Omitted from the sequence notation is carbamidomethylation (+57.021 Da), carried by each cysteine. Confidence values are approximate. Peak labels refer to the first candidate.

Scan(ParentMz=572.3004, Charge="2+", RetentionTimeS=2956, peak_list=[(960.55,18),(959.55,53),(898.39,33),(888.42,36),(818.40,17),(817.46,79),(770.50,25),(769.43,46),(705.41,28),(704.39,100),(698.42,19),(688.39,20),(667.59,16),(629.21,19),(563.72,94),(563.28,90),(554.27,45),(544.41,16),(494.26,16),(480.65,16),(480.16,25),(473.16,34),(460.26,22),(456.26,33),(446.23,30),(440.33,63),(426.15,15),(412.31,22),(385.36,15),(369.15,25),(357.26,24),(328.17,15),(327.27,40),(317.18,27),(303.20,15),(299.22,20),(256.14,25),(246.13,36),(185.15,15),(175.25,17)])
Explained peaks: 175.25 (y1), 246.13 (y2), 317.18 (y3), 446.23 (y4), 704.39 (y6), 817.46 (y7), 888.42 (y8), 959.55 (y9), 480.16 (y9^2+), 185.15 (b2), 256.14 (b3), 327.27 (b4), 440.33 (b5), 698.42 (b7), 898.39 (b9), 412.31 (a5), 299.22 (a4 or y3-18), 563.72 (precursor-18^2+), 705.41 (y6 isotope), 818.40 (y7 isotope), 960.55 (y9 isotope)
Best hit: LAAALEEEAAR
Reliability: confident, 99%
Modifications: none
Theoretical neutral mass: 1142.5932 Da
Bonds covered: 8 of 10
Protein match: Plastid lipid-associated protein/fibrillin conserved domain-containing protein (AB1Y20_010213, A0AB34K498)
Location: 71-81
Order not shown by the fragments: L1-A2

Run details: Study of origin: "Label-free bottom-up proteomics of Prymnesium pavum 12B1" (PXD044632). The biological material was derived from Prymnesium parvum. Lyophilized cells lysed in urea/SDS buffer, sonicated, reduced (DTT), alkylated (IAA), trypsin digested; nanoLC C18 (150 mm) 183-min gradient, Orbitrap Fusion positive mode, data-dependent HCD with ion-trap MS2. Protease: trypsin. The peptide ions were fragmented by CID; the mass spectrometer was Orbitrap Fusion. Fragment masses are of low resolution, good to about 0.5 m/z.